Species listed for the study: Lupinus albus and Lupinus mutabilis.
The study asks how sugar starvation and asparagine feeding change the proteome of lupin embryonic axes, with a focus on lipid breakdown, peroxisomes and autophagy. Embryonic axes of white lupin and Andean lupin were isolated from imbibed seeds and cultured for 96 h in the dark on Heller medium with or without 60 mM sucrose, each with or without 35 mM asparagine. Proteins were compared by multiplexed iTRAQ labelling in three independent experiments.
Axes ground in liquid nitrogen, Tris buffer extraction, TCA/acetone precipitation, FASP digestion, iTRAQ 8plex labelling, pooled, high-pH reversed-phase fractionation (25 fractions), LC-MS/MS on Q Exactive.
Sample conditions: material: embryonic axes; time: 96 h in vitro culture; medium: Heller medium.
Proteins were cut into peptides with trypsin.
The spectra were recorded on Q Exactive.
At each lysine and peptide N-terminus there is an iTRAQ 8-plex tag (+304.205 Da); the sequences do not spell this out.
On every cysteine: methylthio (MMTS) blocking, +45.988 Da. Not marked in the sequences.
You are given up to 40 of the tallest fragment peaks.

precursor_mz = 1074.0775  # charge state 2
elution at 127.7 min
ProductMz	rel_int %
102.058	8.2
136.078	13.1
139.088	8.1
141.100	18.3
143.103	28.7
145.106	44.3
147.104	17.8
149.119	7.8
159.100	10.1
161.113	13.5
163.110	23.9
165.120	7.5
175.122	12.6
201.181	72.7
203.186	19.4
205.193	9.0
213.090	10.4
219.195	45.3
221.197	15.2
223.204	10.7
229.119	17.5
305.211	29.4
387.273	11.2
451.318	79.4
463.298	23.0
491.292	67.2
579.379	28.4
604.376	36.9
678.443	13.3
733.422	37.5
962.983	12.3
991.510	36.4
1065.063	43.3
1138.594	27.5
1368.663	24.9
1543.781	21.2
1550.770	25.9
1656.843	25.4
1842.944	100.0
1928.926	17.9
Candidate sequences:
* WLEEEFTETVQK (99%)
Modifications: only the fixed ones; Theoretical neutral mass: 2146.1408 Da; Precursor mass error: -0.1 ppm; Bonds covered: 8 of 11; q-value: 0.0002; Precursor neutral mass: 2146.140 Da; Order not fixed by the main ion series: F6-E8
Peak labels:
451.318	y1
491.292	b1
1065.063	parent-H2O++
733.422	b3
604.376	b2
991.510	b5
305.211	tag ion
579.379	y2
1550.770	b10-H2O
1656.843	y11
1368.663	b8
463.298	a1
1543.781	y10
678.443	y3